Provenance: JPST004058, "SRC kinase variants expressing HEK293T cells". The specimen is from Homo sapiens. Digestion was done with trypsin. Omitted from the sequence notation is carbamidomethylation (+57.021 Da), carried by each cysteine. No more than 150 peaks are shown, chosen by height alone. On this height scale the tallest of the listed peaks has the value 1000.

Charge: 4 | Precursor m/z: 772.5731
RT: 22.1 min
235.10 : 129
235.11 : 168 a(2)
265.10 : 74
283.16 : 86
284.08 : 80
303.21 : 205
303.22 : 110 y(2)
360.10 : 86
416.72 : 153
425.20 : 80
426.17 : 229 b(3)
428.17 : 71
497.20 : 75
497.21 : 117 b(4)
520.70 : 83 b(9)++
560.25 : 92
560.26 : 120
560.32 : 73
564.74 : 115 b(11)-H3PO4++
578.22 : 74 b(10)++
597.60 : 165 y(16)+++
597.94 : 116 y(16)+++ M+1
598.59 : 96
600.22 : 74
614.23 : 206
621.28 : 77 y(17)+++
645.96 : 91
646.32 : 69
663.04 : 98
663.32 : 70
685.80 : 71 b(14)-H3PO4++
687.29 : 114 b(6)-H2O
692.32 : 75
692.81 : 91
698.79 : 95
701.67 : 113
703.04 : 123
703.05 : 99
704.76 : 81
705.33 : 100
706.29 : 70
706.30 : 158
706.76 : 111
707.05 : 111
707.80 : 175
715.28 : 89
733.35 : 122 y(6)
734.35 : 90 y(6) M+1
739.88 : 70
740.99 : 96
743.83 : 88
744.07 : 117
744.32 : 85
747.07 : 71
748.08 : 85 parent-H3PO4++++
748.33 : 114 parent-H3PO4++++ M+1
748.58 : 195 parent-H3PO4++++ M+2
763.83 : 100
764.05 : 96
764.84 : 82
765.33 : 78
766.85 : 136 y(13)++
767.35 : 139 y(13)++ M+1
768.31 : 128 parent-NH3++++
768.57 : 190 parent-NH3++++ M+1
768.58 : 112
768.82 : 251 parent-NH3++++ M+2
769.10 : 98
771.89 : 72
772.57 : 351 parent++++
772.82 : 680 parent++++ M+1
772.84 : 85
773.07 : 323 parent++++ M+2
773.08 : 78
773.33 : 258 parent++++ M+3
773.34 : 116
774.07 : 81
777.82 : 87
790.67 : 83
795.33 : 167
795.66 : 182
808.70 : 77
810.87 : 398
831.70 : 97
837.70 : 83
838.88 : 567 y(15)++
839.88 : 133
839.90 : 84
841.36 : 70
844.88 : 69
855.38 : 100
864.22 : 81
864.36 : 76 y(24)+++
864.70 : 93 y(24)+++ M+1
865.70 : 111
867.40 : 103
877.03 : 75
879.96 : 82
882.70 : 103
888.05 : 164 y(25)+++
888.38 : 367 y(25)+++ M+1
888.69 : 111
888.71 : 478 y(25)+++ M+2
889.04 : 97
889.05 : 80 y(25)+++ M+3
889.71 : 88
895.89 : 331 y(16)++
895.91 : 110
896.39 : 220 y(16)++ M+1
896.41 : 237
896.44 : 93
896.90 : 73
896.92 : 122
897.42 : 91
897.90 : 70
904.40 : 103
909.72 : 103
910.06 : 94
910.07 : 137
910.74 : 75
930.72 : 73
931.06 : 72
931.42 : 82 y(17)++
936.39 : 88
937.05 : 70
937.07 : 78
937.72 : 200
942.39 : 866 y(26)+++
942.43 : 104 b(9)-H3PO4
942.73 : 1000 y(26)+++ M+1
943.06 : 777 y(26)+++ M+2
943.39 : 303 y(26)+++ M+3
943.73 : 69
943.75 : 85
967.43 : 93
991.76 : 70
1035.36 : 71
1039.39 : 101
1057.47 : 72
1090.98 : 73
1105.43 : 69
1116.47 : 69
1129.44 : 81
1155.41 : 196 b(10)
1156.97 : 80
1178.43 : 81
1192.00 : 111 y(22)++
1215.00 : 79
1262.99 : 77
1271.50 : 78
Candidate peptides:
1) DFYAAHPS[Phospho]ADAANGSNEDRGEVADEDKR (prob. 90%)
Calculated mass: 3086.2639 Da
Precursor error: -0.2 ppm
Cleavages seen: 12 of 27
Taxon: Homo sapiens
Precursor neutral mass: 3086.263 Da
Residues the ladder does not order: D1-F2, A5-H6, P7-A9, G14-S15, N16-V22, A23-D26, K27-R28